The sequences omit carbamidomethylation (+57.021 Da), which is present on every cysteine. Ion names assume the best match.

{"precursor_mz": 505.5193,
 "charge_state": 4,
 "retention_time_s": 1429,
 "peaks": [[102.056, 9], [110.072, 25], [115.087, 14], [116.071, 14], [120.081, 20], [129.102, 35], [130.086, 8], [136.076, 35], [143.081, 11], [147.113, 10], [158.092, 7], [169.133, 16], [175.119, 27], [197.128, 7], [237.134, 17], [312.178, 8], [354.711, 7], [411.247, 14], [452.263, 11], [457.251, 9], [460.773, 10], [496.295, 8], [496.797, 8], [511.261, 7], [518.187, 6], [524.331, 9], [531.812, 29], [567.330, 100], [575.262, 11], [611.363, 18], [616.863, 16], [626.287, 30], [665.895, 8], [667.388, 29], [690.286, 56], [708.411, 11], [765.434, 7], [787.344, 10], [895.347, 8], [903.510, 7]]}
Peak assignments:
| m/z | ion |
|---|---|
| 102.06 | E immonium |
| 115.09 | int. AA-CO |
| 143.08 | int. AA |
| 158.09 | y1-NH3 |
| 169.13 | int. PV-CO |
| 175.12 | y1 |
| 197.13 | int. PV |
| 452.26 | y9-NH3 2+ |
| 457.25 | y5 |
| 460.77 | y9 2+ |
| 496.30 | y10 2+ |
| 496.80 | y10 2+ isotope |
| 511.26 | b5-CH4SO |
| 531.81 | y11 2+ |
| 567.33 | y12 2+ |
| 575.26 | b5 |
| 616.86 | y13 2+ |
| 626.29 | b6-CH4SO |
| 667.39 | y7 |
| 690.29 | b6 |
| 787.34 | b7 |
| 903.51 | y9-NH3 |
Peptide candidates:
- M[+15.9949]RAAEDPVAAAPRPLPAGGR (prob. 99%)
Mods: oxidation on M1; Theoretical neutral mass: 2018.0480 Da; Precursor error: +0.1 ppm; Explained intensity: 62%; Backbone bonds with an ion: 10 of 19; Organism: Homo sapiens; Order taken from the database: M1-E5, P12-R13, P14-L15, P16-G19

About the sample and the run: The biological material was derived from Homo sapiens. Sample details: material: primary fibroblasts; treatment: untreated control; extract: nuclear protein fraction; method: LC-MS/MS Q Exactive, data-dependent, label-free. The protein sample was treated with trypsin for digestion. Method used for fragmentation: HCD.